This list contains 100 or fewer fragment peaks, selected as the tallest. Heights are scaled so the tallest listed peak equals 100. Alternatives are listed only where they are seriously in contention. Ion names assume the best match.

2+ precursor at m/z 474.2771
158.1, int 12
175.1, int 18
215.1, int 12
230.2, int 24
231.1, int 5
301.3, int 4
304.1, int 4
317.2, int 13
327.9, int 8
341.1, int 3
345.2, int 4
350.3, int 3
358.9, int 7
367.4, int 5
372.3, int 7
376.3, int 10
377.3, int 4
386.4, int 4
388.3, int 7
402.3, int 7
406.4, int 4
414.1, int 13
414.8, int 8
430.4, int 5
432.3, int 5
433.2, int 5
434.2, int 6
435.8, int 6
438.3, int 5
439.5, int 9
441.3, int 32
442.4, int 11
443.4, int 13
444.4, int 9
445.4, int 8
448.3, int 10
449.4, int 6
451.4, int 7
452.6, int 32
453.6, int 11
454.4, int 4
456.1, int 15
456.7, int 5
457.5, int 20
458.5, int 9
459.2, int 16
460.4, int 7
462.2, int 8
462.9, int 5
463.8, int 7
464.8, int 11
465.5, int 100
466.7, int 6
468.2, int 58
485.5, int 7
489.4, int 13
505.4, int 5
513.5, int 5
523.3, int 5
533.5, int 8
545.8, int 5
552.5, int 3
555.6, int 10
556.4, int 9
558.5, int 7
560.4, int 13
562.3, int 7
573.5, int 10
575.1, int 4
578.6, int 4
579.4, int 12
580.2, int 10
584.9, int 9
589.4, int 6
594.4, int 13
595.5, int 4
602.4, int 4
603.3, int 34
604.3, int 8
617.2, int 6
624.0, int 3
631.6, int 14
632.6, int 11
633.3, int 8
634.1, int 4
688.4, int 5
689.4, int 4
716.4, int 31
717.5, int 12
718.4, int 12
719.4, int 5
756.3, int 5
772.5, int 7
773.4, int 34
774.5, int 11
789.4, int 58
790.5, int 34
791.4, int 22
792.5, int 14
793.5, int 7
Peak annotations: 175.1 y1 +R; 345.2 y3 +LG; 459.2 y4 +N; 230.2 y4++; 560.4 y5 +T; 317.2 b1 +[+229.1629]-S; 489.4 b3 +AT; 603.3 b4 +N; 716.4 b5 +L; 773.4 b6 +G; 158.1 y1-NH3; 215.1 y2-NH3; 465.5 p-H2O++; 604.3 b4 isotope; 717.5 b5 isotope; 774.5 b6 isotope
Leading candidate: [+229.1629]-SATNLGR
Confidence: 98%
Alternatives: none found
Mods: a TMT 6/10/11-plex tag on the N-terminus
Elemental formula: C36[13C]4H71N12[15N]O13
Calculated mass: 946.5399 Da
Error: -0.2 ppm
Cleavages seen: 6 of 6
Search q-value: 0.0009
Taxon: Homo sapiens

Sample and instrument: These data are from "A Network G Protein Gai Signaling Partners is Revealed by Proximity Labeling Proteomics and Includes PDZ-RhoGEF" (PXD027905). Taxonomy: Homo sapiens. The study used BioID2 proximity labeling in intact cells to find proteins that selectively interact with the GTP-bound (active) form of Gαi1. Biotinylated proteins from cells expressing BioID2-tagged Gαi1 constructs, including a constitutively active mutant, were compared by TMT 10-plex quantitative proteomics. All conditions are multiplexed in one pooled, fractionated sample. Enzyme used for proteolysis: trypsin. Spectra from Orbitrap Fusion, fragmentation method CID. Fragment m/z values are accurate only to about 0.5.